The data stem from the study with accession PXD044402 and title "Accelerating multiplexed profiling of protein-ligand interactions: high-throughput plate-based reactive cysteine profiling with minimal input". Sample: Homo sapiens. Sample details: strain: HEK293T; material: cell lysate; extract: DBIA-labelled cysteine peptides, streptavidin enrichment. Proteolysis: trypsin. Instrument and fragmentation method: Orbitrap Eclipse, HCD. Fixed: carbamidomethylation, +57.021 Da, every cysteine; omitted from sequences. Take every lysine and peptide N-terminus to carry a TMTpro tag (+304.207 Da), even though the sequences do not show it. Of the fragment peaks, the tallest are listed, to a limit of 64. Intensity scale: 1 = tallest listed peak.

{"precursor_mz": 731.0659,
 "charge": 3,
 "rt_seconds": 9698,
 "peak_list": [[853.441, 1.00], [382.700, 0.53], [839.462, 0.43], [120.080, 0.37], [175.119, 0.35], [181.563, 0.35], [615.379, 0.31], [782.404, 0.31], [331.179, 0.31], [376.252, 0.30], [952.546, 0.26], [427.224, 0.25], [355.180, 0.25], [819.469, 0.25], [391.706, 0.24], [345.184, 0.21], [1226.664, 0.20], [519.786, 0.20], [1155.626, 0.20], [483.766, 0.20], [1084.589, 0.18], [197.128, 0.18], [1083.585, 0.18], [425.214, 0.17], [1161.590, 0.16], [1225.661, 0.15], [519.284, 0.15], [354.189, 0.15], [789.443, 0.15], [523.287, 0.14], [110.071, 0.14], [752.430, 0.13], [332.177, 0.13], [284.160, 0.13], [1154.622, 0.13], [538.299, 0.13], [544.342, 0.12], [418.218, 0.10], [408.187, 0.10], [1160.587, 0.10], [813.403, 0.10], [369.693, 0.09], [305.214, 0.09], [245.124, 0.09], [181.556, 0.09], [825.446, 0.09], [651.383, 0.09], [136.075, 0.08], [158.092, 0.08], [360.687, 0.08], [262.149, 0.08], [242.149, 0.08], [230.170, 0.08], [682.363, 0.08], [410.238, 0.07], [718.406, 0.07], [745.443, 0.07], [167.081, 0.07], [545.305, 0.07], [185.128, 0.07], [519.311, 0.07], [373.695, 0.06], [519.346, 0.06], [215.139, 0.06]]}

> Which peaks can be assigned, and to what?
mz,ion
175.119,y1
262.149,y2
425.214,y3
538.299,y4
651.383,y5
752.430,y6
839.462,y7
952.546,y8
1083.585,y9
1154.622,y10
1225.661,y11
376.252,b1
523.287,b2
782.404,b5
853.441,b6
158.092,y1-NH3
245.124,y2-NH3
408.187,y3-NH3
718.406,b5-CH4SO
789.443,b6-CH4SO
825.446,a6
242.149,internal GAI
136.075,immonium Y
305.214,tag ion
1084.589,y9 isotope
1226.664,y11 isotope

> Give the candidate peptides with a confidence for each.
AM[Oxidation]TTGAIAAMLSTILYSR, 0.99